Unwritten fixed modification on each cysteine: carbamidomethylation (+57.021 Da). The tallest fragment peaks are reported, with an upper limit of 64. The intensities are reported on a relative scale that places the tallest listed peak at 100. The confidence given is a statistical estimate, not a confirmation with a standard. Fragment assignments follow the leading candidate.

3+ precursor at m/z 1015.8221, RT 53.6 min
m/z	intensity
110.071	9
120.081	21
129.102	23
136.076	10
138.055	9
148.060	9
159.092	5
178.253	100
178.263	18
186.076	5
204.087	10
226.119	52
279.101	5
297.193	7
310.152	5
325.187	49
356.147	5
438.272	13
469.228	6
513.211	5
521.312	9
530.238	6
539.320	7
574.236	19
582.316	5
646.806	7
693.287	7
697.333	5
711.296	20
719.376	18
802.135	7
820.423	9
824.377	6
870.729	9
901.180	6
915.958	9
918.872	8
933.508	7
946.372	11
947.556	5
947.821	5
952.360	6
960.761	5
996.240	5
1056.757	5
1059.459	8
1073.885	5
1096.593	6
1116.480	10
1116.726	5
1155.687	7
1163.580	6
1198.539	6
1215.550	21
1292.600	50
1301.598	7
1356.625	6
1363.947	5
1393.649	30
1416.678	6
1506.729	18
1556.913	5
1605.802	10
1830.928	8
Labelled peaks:
y(1)	148.06
y(5)	574.24
y(6)	711.30
y(6)^2+	356.15
y(7)	824.38
y(8)^2+	469.23
y(11)	1292.60
y(11)^2+	646.81
y(12)	1393.65
y(12)^2+	697.33
y(13)	1506.73
y(14)	1605.80
y(16)	1830.93
y(16)^2+	915.96
b(5)	530.24
b(8)	946.37
b(9)	1059.46
b(10)	1116.48
b(11)	1215.55
y(6)-H2O	693.29
b(5)-NH3	513.21
internal VPQ	325.19
internal PQVI	438.27
internal PQVIT	539.32
internal PEEII	582.32
internal PEEIIH	719.38
imm. H	110.07
imm. W	159.09
Sequences that fit:
1) AMQQADDWLGVPQVITPEEIIHPDVDE	99%
Chemical formula: C134H205N33O46S
Theoretical neutral mass: 3044.4437 Da
Precursor error: +0.2 ppm
Bond coverage: 14 of 26
Species: Homo sapiens

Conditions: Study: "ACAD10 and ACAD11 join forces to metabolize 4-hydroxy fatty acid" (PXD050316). Material from Homo sapiens was analysed. Recorded for this sample: material: cell lysate affinity pull-down; extract: anti-HA pull-down. The protein sample was treated with Glu-C for digestion. Acquisition: HCD on Orbitrap Fusion Lumos.